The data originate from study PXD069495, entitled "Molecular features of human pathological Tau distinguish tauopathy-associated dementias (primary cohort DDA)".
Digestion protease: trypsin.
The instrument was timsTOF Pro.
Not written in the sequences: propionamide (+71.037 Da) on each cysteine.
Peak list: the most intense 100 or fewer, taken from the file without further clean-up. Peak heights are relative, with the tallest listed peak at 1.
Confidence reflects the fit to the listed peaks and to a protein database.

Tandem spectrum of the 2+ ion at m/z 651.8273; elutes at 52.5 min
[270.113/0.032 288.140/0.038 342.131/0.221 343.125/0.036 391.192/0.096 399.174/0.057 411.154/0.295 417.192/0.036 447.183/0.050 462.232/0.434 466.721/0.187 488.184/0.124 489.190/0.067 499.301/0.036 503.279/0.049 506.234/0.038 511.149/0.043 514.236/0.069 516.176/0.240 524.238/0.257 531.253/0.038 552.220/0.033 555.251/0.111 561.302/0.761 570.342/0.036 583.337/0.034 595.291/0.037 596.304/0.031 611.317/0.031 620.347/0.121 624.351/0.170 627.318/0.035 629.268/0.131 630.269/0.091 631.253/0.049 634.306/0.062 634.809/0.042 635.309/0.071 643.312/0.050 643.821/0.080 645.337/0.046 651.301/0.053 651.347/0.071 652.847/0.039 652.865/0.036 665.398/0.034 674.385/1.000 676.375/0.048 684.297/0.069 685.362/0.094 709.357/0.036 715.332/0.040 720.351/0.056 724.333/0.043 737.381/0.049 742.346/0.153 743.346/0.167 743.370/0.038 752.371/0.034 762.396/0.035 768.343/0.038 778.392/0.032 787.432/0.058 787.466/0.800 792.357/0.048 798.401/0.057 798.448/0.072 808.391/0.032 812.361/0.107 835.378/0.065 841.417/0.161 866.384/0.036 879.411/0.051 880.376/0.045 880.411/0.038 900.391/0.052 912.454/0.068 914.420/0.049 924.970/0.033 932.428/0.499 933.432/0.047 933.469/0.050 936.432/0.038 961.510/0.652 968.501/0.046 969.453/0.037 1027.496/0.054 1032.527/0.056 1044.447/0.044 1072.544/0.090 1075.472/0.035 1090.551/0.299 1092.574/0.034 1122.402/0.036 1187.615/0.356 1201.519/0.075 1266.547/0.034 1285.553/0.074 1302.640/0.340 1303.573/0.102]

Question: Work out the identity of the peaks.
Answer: 391.192 (y3 +TDR) | 462.232 (y4 +A) | 561.302 (y5 +V) | 674.385 (y6 +L) | 787.466 (y7 +L) | 961.510 (y8 +C) | 1090.551 (y9 +E) | 1187.615 (y10 +P) | 342.131 (b3 +DPE) | 516.176 (b4 +C) | 629.268 (b5 +L) | 742.346 (b6 +L) | 841.417 (b7 +V) | 912.454 (b8 +A) | 1072.544 (y9-H2O) | 724.333 (b6-H2O) | 488.184 (a4) | 643.312 (parent-NH3++) | 1302.640 (parent) | 288.140 (CL internal) | 514.236 (PECL internal) | 627.318 (PECLL internal) | 489.190 (a4 isotope) | 630.269 (b5 isotope)

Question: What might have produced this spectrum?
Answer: DPECLLVATDR
Chance of being right: 99%

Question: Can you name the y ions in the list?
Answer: y3, y4, y5, y6, y7, y8, y9 and y10.

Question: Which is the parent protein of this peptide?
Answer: Chronophin (PDXP, Q96GD0), residues 168 to 178.